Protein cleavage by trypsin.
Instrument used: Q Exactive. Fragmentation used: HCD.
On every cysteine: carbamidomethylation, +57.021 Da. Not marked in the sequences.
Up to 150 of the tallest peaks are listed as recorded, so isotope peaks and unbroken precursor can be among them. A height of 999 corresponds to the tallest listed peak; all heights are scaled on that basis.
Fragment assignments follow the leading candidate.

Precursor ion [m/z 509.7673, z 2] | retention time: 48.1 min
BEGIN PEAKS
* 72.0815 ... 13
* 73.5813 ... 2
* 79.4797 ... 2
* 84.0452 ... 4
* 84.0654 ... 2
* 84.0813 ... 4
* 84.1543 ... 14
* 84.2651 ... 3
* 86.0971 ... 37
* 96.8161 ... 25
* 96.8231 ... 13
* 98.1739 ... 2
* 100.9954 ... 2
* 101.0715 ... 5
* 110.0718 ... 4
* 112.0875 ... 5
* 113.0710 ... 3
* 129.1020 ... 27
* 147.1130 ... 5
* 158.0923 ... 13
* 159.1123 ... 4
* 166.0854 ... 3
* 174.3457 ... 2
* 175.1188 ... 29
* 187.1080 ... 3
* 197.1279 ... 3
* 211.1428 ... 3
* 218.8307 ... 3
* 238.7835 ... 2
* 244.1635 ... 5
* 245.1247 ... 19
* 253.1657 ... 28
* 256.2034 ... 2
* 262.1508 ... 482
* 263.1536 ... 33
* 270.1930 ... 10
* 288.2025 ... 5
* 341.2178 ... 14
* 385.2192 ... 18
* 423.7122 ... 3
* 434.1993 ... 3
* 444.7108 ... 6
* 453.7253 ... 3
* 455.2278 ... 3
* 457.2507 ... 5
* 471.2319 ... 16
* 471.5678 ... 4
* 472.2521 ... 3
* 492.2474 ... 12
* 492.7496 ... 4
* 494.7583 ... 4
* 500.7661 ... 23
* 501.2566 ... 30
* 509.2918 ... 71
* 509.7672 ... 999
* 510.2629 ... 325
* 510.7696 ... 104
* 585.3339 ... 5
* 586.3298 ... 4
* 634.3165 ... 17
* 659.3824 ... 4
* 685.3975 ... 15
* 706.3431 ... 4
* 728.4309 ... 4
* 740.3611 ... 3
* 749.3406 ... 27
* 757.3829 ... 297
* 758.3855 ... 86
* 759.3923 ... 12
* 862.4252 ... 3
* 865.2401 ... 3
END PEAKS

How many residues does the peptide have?
Residue count: 9.

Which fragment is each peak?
{"86.0971": "imm. L/I", "112.0875": "imm. R-NH3", "158.0923": "y1-NH3", "175.1188": "y1", "245.1247": "y2-NH3", "253.1657": "b2-NH3", "262.1508": "y2", "263.1536": "y2 isotope", "270.1930": "b2", "385.2192": "b3", "434.1993": "y4", "444.7108": "y8-NH3 2+", "455.2278": "b4-NH3", "472.2521": "b4", "500.7661": "parent-H2O 2+", "501.2566": "parent-NH3 2+", "509.7672": "parent 2+", "585.3339": "b5", "634.3165": "y6", "740.3611": "b7-NH3", "749.3406": "y7", "757.3829": "b7", "758.3855": "b7 isotope", "759.3923": "b7 2nd isotope"}

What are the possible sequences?
LRDSIGDSR, very high

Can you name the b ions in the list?
b2, b3, b4, b5 and b7.

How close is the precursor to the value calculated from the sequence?
A theoretical m/z of 509.7674 puts the error at -0.3 ppm.